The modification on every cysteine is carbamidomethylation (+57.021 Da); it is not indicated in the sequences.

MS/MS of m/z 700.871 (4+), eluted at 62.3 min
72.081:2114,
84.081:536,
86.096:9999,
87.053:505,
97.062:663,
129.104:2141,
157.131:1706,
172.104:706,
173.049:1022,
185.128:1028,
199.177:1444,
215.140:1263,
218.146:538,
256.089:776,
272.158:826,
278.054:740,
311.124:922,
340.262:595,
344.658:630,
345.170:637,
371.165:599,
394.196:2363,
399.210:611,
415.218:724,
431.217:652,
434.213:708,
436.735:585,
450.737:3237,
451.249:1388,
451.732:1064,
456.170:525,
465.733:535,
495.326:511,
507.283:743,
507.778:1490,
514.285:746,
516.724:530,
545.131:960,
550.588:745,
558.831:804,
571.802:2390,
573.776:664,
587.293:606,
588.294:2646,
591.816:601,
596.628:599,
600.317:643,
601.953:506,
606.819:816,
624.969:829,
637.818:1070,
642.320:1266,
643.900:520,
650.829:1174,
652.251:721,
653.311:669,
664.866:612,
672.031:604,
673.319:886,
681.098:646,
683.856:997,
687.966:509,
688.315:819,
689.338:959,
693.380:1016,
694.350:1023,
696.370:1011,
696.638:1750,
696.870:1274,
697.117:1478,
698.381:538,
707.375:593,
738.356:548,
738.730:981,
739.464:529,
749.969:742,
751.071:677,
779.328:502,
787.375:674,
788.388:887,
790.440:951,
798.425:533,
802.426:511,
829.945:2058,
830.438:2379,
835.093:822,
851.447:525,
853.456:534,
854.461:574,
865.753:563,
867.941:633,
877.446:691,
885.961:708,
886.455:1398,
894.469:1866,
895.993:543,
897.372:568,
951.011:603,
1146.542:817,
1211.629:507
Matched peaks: immonium V 72.081, immonium K-NH3 84.081, immonium L/I 86.096, a2+ 157.131, b2+ 185.128, int(TL) 215.140, y2+ 218.146, int(GTL) 272.158, b6++ 344.658, y7++ 345.170, b7++ 394.196, b8++ 450.737, b9++ 507.283, b10++ 571.802, y11++ 573.776, y6+ 588.294, b11++ 600.317, y12++ 637.818, b12-NH3++ 642.320, b12++ 650.829, y19+++ 672.031, b6+ 688.315, y7+ 689.338, precursor-H2O++++ 696.370, b13-H2O++ 698.381, b13++ 707.375, b7+ 787.375, y16++ 829.945, y17-NH3++ 885.961, y17-NH3++ isotope 886.455, y17++ 894.469, y18++ 951.011, y11+ 1146.542
Call: ALNDHHVLLEGTLLKPNM[Oxidation]VTPGSEAK, near certain, 98%
Modified residues: oxidation on M18
Chemical formula: C122H202N34O39S
Intensity explained: 47%
Bonds covered: 14 of 25
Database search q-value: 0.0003
Source protein: Fructose-bisphosphate aldolase (L484_013807, W9R450)
Residues: 211-236
Observed mass: 2799.455 Da

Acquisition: Sampled organism(s): Morus alba. Conditions of this sample: material: suspension culture cells; extract: total protein, phenol extraction, tryptic digest. Enzyme used for proteolysis: trypsin. Precursors were fragmented using CID; instrument: 6550 iFunnel Q-TOF LC/MS.